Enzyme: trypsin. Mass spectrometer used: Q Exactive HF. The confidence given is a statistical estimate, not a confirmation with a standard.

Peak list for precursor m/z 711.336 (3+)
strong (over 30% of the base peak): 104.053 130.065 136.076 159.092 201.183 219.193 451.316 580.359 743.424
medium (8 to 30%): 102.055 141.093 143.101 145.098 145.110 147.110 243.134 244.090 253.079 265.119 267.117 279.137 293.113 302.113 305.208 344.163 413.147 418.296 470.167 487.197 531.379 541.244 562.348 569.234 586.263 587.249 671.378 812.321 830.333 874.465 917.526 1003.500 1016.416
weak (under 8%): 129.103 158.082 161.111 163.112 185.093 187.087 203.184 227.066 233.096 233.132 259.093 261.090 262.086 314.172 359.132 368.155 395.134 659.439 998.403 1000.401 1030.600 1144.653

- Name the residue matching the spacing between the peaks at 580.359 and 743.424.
  Gap of 163.065 observed, consistent with residue mass 163.063 for tyrosine (Y).

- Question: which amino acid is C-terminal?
  K = lysine.

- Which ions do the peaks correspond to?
  451.32 -> y1 +K(+304.21); 580.36 -> y2 +E; 743.42 -> y3 +Y; 874.47 -> y4 +M; 1003.50 -> y5 +E; 244.09 -> b2 +QD; 487.20 -> b4 +WG; 586.26 -> b5 +V; 830.33 -> b7 +ED; 1016.42 -> b8 +W; 562.35 -> y2-H2O; 227.07 -> b2-NH3; 413.15 -> b3-NH3; 470.17 -> b4-NH3; 569.23 -> b5-NH3; 812.32 -> b7-H2O; 998.40 -> b8-H2O; 233.10 -> internal EM-CO; 243.13 -> internal LE; 261.09 -> internal EM; 265.12 -> internal YE-CO; 293.11 -> internal YE; 302.11 -> internal DW; 359.13 -> internal DWG; 102.06 -> Imm-E; 104.05 -> Imm-M; 136.08 -> Imm-Y; 159.09 -> Imm-W

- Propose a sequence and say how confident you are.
  QDWGVEDWLEMYEK(+304.21) [99%]

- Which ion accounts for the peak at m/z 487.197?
  m/z: 487.197 | Ion: b4 | Description: the first 4 residues (QDWG), charge 1+

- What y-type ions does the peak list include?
  y1, y2, y3, y4 and y5.